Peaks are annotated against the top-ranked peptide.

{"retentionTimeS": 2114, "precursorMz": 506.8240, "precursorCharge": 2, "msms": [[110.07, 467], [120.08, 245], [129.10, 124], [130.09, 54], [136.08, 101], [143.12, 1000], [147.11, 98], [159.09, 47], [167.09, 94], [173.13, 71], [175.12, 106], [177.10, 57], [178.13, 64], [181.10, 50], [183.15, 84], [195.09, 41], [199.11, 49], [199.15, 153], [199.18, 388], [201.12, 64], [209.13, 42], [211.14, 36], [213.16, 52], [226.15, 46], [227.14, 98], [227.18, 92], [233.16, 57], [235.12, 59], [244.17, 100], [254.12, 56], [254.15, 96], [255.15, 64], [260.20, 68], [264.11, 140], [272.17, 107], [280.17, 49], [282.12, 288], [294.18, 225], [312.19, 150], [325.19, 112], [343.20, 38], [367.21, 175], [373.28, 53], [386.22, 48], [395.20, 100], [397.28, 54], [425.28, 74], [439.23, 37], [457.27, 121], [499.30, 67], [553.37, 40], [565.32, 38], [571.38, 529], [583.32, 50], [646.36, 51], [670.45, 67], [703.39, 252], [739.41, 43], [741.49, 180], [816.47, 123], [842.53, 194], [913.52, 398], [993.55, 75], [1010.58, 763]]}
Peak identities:
- 147.11: y1 +K
- 260.20: y2 +L
- 373.28: y3 +L
- 571.38: y5 +PT
- 670.45: y6 +V
- 741.49: y7 +A
- 842.53: y8 +T
- 343.20: b3 +(cam)-ITA
- 129.10: y1-H2O
- 130.09: y1-NH3
- 553.37: y5-H2O
- 254.15: b2-H2O
- 325.19: b3-H2O
- 143.12: a1
- 244.17: a2
- 294.18: internal PTL-H2O
- 312.19: internal PTL
- 425.28: internal PTLL
Hits:
- (cam)-ITAVPTLLK (prob. 0.85)
Modifications: carbamidomethylation on the N-terminus
Molecular formula: C47H85N11O13
Calculated mass: 1011.6328 Da
Protein match: Thioredoxin domain-containing protein 17 (TXNDC17, A0A9L0RY71)
Residues: 90-98
Observed mass: 1011.633 Da
Order not fixed by the main ion series: P5-T6

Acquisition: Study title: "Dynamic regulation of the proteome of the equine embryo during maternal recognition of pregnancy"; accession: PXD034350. Organism: Equus caballus. Sample conditions: material: embryo (conceptus). The protease here was trypsin. Mass spectrometer: Q Exactive HF. Fragmentation method: HCD.